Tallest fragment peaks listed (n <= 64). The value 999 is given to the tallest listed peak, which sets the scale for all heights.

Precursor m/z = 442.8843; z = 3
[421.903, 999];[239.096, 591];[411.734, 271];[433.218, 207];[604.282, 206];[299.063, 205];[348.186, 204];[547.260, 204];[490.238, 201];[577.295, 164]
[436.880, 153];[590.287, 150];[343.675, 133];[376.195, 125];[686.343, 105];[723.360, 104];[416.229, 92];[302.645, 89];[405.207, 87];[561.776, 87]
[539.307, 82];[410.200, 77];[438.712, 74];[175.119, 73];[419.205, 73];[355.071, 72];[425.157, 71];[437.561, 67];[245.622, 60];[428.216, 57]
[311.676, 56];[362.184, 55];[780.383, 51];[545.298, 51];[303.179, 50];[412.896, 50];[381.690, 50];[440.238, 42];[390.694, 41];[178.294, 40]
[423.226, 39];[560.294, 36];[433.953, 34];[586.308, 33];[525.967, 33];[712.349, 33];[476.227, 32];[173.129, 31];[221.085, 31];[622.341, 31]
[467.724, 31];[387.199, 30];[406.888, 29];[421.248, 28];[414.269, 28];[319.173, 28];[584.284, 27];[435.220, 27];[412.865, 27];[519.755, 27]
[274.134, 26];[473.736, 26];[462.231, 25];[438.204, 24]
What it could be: none found

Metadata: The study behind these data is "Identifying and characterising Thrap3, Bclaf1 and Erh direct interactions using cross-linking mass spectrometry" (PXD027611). Taxon: Mus musculus. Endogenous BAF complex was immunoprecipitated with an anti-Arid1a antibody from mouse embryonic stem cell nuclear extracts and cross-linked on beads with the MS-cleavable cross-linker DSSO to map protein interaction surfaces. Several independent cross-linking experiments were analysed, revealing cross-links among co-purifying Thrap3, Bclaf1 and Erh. The proteins were cleaved with trypsin. Spectra were recorded on Orbitrap Fusion Lumos using CID fragmentation.